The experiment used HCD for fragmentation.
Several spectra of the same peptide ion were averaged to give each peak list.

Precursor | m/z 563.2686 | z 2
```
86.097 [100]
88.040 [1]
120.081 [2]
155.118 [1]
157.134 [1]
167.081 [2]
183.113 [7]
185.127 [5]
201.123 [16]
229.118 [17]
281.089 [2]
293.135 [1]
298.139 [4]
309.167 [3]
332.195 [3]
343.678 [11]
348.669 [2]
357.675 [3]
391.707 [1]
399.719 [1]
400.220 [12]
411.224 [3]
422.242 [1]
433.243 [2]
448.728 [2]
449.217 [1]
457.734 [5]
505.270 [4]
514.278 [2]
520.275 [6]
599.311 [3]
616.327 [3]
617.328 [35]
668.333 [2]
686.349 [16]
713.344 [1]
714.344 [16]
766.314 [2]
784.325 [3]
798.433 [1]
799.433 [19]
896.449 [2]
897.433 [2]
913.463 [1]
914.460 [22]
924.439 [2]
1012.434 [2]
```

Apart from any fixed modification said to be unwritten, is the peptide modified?
Affirmative: phosphorylation on S4.

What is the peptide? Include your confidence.
LDIS[Phospho]QNSLR, high

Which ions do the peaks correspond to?
86.097 (Imm-L/I); 88.040 (Imm-D); 201.123 (a2); 229.118 (b2); 281.089 (internal-IS[Phospho]); 309.167 (y5²⁺); 343.678 (y6-H3PO4²⁺); 400.220 (y7-H3PO4²⁺); 411.224 (b4-H3PO4); 449.217 (y7²⁺); 457.734 (y8-H3PO4²⁺); 514.278 (prec-H3PO4²⁺); 599.311 (y5-H2O); 617.328 (y5); 686.349 (y6-H3PO4); 766.314 (y6-H2O); 784.325 (y6); 799.433 (y7-H3PO4); 897.433 (y7); 914.460 (y8-H3PO4); 1012.434 (y8)

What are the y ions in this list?
y5, y6, y7 and y8.

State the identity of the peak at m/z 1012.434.
m/z 1012.434 = y8; the last 8 residues (DISQNSLR), charge 1+.

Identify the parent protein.
Toll-like receptor 1 (Tlr1, Q9EPQ1), residues 406 to 414.